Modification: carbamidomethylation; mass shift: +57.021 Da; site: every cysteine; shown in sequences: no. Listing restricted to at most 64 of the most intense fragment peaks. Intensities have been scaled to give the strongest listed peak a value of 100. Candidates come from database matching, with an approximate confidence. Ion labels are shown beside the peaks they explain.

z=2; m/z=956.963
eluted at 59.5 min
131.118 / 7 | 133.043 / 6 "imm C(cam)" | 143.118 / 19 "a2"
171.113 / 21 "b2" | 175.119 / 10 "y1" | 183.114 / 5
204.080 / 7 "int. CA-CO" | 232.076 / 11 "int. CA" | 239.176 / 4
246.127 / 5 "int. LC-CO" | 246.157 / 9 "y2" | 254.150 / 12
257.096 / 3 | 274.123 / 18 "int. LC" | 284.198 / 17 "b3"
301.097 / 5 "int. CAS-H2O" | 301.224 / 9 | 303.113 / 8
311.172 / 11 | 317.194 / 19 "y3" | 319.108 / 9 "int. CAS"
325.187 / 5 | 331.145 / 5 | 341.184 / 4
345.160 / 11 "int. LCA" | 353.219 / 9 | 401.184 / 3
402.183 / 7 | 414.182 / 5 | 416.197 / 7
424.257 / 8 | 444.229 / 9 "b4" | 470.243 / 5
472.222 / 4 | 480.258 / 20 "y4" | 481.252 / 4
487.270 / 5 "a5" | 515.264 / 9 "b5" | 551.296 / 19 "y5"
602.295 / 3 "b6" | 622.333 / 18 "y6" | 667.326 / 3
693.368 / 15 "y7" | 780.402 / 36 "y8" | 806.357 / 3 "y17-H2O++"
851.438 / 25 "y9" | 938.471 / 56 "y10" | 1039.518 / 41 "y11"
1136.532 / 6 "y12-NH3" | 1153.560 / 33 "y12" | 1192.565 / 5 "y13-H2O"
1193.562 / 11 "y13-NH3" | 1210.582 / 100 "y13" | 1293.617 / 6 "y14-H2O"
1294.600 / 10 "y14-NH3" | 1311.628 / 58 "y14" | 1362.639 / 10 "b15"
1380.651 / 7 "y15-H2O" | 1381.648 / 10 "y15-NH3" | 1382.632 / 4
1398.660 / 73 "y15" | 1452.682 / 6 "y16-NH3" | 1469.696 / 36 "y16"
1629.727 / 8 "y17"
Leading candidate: AVLCASTGNTSASAAAYAAR
Estimated confidence: 99%
Modified residues: only the fixed ones | Share of listed intensity explained: 86% | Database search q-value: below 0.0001 | From protein: Threonine synthase (thrC, P9WG59) | Protein positions: 87-106 | Order not fixed by the main ion series: A1-V2

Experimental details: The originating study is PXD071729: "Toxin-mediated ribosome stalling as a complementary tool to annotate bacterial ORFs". Sampled organism(s): Mycobacterium tuberculosis H37Rv. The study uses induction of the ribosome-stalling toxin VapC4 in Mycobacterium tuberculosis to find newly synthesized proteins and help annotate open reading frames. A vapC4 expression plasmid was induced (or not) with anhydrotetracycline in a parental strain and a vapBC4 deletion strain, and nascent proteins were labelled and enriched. Digested with trypsin. Instrument = Orbitrap Eclipse.